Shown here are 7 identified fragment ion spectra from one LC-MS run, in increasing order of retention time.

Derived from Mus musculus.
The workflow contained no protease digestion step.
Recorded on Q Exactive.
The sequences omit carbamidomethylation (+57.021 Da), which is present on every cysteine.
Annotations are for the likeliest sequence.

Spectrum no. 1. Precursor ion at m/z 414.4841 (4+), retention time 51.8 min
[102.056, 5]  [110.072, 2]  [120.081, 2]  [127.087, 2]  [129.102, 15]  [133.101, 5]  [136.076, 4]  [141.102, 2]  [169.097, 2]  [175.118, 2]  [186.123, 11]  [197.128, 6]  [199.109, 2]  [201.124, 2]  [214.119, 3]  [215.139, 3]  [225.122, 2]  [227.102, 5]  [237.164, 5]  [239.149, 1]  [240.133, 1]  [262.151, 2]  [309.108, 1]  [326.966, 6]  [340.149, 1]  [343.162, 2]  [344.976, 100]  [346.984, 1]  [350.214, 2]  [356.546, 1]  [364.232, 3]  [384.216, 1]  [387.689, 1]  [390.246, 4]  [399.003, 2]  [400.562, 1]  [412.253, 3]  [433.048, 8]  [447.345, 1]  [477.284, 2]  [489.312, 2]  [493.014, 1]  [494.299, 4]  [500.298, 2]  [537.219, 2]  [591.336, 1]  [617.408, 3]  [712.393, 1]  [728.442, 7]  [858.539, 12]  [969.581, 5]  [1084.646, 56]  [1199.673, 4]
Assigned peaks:
- y1, 175.118
- y2, 262.151
- y3, 390.246
- y4, 489.312
- y5, 617.408
- y8 2+, 494.299
- y9, 1084.646
- y10, 1199.673
- y10 3+, 400.562
- b2, 214.119
- b3, 343.162
- y6-NH3, 728.442
- y6-H2O 2+, 364.232
- y8-H2O, 969.581
- y10-H2O 2+, 591.336
- y12-H2O 2+, 712.393
- a2, 186.123
- imm. E, 102.056
Best match: NVEIDPEIQKVKSR, secure
Modifications: none
Molecular formula: C71H123N21O24
Neutral mass: 1653.907 Da

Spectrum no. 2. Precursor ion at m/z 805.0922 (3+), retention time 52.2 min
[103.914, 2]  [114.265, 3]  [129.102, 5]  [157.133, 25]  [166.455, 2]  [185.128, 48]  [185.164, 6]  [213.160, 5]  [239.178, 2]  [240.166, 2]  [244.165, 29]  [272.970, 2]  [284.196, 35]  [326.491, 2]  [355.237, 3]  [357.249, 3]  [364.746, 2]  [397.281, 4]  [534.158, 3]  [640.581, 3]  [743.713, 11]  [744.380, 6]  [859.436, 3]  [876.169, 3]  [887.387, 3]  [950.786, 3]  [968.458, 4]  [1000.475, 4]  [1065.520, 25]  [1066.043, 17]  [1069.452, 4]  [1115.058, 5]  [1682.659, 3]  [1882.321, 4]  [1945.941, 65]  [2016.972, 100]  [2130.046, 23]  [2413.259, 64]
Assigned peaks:
- y2, 244.165
- y3, 357.249
- y8, 859.436
- y18, 1945.941
- y19, 2016.972
- y20, 2130.046
- y20 2+, 1065.520
- y21 2+, 1115.058
- y21 3+, 743.713
- b2, 185.128
- b3, 284.196
- b4, 397.281
- y1-H2O, 129.102
- y19-NH3 2+, 1000.475
- a2, 157.133
- p, 2413.259
- internal-LV-CO, 185.164
- internal-LV, 213.160
Best match: ALVLAGQSQGKEDKEAQESSLPK, probable
Modifications: none
Molecular formula: C102H173N29O38
Neutral mass: 2412.255 Da

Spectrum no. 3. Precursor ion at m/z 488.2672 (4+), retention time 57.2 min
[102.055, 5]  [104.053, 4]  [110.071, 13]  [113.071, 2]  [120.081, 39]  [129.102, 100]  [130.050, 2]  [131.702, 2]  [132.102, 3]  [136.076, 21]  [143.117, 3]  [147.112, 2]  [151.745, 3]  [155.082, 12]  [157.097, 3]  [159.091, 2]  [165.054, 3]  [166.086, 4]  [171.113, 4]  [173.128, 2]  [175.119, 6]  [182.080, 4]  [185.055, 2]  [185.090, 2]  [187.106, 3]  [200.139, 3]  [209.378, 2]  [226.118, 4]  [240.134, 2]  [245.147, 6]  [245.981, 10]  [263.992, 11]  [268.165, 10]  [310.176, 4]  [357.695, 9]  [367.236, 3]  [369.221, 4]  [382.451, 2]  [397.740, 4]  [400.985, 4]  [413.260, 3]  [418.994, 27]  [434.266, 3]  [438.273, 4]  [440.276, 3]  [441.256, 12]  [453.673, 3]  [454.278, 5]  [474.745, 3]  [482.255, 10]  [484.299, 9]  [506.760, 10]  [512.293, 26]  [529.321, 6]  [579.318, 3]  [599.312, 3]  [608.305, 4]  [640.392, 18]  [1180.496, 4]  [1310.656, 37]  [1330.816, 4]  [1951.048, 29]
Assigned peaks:
- y1, 182.080
- y2, 310.176
- y3, 438.273
- y5 2+, 357.695
- y11, 1310.656
- b4, 441.256
- b5, 512.293
- b6, 640.392
- b7 2+, 369.221
- b8 2+, 397.740
- b9 2+, 454.278
- a4, 413.260
- a5, 484.299
- internal-PGL, 268.165
- internal-PGLV, 367.236
- imm. E, 102.055
- imm. F, 120.081
- imm. Y, 136.076
Best match: RANVAKPGLVDDFEKKY, secure
Modifications: none
Molecular formula: C88H140N24O26
Neutral mass: 1949.040 Da

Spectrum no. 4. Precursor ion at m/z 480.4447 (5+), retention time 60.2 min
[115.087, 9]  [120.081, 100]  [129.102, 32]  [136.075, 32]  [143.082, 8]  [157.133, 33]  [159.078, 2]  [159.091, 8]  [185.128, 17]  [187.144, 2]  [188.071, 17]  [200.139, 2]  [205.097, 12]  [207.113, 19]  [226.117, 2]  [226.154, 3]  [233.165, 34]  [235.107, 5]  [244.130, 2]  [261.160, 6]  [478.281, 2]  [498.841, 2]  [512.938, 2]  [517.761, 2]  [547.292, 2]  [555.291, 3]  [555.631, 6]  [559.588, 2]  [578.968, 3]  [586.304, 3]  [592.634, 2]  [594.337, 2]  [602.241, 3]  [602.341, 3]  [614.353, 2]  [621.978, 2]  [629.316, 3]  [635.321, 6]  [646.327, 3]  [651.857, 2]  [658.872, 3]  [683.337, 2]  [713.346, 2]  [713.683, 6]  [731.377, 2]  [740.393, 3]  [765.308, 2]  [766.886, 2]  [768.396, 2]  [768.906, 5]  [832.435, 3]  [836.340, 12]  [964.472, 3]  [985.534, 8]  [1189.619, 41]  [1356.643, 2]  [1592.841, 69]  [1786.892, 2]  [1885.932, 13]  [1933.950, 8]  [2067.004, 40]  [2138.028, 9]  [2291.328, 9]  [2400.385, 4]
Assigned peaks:
- y1, 205.097
- y8, 964.472
- y10, 1189.619
- y11 2+, 651.857
- y16 3+, 635.321
- y17, 2067.004
- y18, 2138.028
- y18 3+, 713.346
- b2, 261.160
- y10-H2O 2+, 586.304
- y16-H2O, 1885.932
- a2, 233.165
- internal-LA-CO, 157.133
- internal-LA, 185.128
- internal-AY-CO, 207.113
- internal-PK, 226.154
- internal-AY, 235.107
- internal-DK, 244.130
- imm. F, 120.081
- imm. Y, 136.075
- imm. W, 159.091
Best match: FLAYEDKNDIPKDKSEKTAW, probable
Modifications: none
Molecular formula: C109H164N26O35
Neutral mass: 2397.187 Da

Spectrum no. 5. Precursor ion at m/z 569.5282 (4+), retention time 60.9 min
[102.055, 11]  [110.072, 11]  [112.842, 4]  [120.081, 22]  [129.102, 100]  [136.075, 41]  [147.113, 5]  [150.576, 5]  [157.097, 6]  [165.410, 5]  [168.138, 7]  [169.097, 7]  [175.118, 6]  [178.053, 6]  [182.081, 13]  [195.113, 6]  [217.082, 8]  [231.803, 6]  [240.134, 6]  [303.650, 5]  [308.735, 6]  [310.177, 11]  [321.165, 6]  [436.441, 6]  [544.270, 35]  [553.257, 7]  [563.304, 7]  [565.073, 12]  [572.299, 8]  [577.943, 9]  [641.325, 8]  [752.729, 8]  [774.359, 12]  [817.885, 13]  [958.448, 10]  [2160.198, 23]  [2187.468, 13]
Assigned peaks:
- y1, 182.081
- y2, 310.177
- y7, 958.448
- y13 2+, 817.885
- y14 3+, 577.943
- b5, 544.270
- b6, 641.325
- b6 2+, 321.165
- imm. E, 102.055
- imm. F, 120.081
- imm. Y, 136.075
Best match: KTEQGPPSSEYIFERESKY, probable
Modifications: none
Molecular formula: C101H151N25O35
Neutral mass: 2274.084 Da

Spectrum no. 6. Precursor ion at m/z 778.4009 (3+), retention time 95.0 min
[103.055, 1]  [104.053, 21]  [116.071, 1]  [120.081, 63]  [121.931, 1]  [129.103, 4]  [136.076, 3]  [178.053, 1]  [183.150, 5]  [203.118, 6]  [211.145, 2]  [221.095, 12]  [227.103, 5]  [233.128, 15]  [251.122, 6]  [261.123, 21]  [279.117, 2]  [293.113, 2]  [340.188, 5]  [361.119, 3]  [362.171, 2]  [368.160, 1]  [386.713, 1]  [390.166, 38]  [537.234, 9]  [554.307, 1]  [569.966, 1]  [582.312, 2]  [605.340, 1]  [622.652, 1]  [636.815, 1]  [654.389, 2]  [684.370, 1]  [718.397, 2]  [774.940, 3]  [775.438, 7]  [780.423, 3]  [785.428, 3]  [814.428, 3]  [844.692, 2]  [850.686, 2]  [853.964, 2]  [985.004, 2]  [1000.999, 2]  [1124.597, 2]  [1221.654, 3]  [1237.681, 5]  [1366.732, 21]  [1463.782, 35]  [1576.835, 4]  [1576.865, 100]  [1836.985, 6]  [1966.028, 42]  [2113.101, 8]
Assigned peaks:
- y2, 221.095
- y3, 368.160
- b7, 785.428
- b10, 1124.597
- b11, 1237.681
- b12, 1366.732
- b13, 1463.782
- b14, 1576.865
- b16, 1836.985
- b17, 1966.028
- b18, 2113.101
- b14-NH3 2+, 780.423
- internal-PI-CO, 183.150
- internal-PI, 211.145
- internal-EP, 227.103
- internal-PY-CO, 233.128
- internal-FM-CO, 251.122
- internal-PY, 261.123
- internal-FM, 279.117
- internal-YE, 293.113
- internal-PEL, 340.188
- internal-PYE, 390.166
- internal-PYEF, 537.234
- internal-PELLE, 582.312
- imm. M, 104.053
- imm. F, 120.081
- imm. Y, 136.076
Best match: VRTNGKEPELLEPIPYEFMA, probable
Modifications: none
Molecular formula: C106H165N25O32S
Neutral mass: 2332.181 Da

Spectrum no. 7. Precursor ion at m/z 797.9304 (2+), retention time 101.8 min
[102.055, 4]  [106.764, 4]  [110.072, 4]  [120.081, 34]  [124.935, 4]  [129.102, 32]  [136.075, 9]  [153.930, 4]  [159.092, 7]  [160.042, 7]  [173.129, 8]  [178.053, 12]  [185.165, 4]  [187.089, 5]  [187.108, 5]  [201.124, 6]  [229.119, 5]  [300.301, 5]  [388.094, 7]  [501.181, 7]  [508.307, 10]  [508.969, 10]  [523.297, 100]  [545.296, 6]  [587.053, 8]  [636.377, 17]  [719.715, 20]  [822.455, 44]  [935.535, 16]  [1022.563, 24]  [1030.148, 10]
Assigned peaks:
- y5, 523.297
- y6, 636.377
- y7, 822.455
- y8, 935.535
- y9, 1022.563
- b2, 201.124
- a2, 173.129
- internal-LD, 229.119
- imm. W, 159.092
Best match: SLDGSLSLWLPPGPR, probable
Modifications: none
Molecular formula: C73H115N19O21
Neutral mass: 1593.846 Da